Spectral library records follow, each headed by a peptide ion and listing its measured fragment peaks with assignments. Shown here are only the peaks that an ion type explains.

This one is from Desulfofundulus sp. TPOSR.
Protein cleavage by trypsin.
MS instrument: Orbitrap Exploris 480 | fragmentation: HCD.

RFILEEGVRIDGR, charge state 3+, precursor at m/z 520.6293
102.055=13 <imm(E)>
112.088=6 <imm(R-NH3)>
120.081=7 <imm(F)>
157.110=7 <y1-H2O>
158.093=3 <y1-NH3>
175.120=9 <y1>
232.141=75 <y2>
300.167=3 <y5-NH3++>
347.167=4 <y3>
386.727=42 <y7++>
417.264=8 <b3>
451.248=37 <y8++>
460.253=10 <y4>
514.627=6 <precursor-H2O+++>
514.953=61 <precursor-NH3+++>
515.771=3 <y9++>
530.348=10 <b4>
550.815=7 <b9++>
572.318=5 <y10++>
599.329=11 <y5-NH3>
642.366=4 <b5-NH3>
656.360=10 <b11-NH3++>
659.390=31 <b5>
664.872=100 <b11++>
693.384=3 <b12++>
693.875=5 <y12-NH3++>
698.391=3 <y6-NH3>
702.388=30 <y12++>
755.417=9 <y7-NH3>
788.433=17 <b6>
845.456=13 <b7>
884.463=4 <y8-NH3>
927.491=3 <b8-NH3>
944.519=3 <b8>
Match confidence: almost certain, 99%

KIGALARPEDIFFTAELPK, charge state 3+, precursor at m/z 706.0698
101.108=9 <a1>
102.056=8 <imm(E)>
120.081=13 <imm(F)>
129.103=100 <y1-H2O>
147.114=11 <y1>
173.094=3 <internal TA>
201.088=3 <internal AE>
226.156=12 <y2-H2O>
242.186=5 <b2>
244.166=81 <y2>
357.253=9 <y3>
370.248=3 <b4>
526.304=10 <b10++>
656.382=9 <b12++>
658.377=6 <y6>
700.398=10 <precursor-NH3+++>
700.727=16 <precursor-NH3+++ M+1>
729.919=7 <b13++>
771.427=5 <b14-H2O++>
771.932=5 <b14-NH3++>
780.440=9 <b14++>
805.450=4 <y7>
806.947=7 <b15-H2O++>
807.450=8 <b15-NH3++>
815.956=8 <b15++>
816.453=11 <b15++ M+1>
873.982=7 <y15++>
880.476=15 <b16++>
937.013=3 <b17++>
938.008=79 <y17++>
994.549=27 <y18++>
995.051=40 <y18++ M+1>
Match confidence: almost certain, 99%

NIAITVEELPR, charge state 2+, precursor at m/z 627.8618
102.056=9 <imm(E)>
157.135=7 <internal IA-CO>
175.119=19 <y1>
183.114=10 <internal TV-H2O>
185.130=7 <internal IA>
200.140=80 <a2>
201.124=5 <internal TV>
228.135=56 <b2>
255.148=5 <y2-NH3>
272.174=6 <y2>
282.149=5 <b3-NH3>
299.172=41 <b3>
514.302=11 <y4>
643.341=18 <y5>
742.416=17 <y6>
843.460=78 <y7>
956.545=45 <y8>
1027.584=100 <y9>
Match confidence: almost certain, 99%